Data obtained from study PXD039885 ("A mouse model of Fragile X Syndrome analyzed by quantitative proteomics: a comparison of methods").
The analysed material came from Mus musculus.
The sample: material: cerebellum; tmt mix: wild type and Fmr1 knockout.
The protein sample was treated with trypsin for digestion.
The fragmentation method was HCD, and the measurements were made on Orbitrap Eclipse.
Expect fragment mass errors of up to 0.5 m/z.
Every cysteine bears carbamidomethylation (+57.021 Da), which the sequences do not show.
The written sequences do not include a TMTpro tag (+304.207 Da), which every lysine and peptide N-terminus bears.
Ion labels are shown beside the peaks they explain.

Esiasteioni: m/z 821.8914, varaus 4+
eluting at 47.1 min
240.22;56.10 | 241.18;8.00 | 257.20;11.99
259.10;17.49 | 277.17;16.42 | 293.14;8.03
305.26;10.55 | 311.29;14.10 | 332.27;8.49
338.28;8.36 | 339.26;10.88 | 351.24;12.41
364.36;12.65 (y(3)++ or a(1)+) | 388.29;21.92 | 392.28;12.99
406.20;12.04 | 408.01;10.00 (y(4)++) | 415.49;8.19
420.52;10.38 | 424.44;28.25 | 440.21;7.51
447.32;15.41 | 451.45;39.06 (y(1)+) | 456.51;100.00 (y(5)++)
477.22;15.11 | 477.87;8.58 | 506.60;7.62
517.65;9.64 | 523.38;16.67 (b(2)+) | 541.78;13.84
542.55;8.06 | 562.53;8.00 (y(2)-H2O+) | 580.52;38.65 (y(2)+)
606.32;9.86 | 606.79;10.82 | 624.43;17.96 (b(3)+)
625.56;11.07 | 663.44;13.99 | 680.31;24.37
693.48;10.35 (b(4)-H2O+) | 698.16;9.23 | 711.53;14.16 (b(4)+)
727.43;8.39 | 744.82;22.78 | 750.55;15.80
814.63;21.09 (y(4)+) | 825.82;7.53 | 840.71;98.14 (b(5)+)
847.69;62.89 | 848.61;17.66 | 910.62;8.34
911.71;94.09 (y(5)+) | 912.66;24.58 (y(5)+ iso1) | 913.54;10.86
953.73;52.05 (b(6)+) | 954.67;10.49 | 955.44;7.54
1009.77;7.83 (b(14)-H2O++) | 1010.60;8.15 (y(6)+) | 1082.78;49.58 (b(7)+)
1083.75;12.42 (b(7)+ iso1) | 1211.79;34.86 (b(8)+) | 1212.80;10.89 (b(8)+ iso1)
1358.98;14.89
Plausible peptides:
1. SMTSELEEM(+15.99)EYEQQPAAVPSM(+15.99)EK (prob. 99%)
Modifications: oxidation on M9 and oxidation on M21; Formula: C126[13C]14H224N28[15N]4O51S3; Intensity explained: 52%; From protein: SH3 and multiple ankyrin repeat domains protein 1 (Shank1, D3YZU4)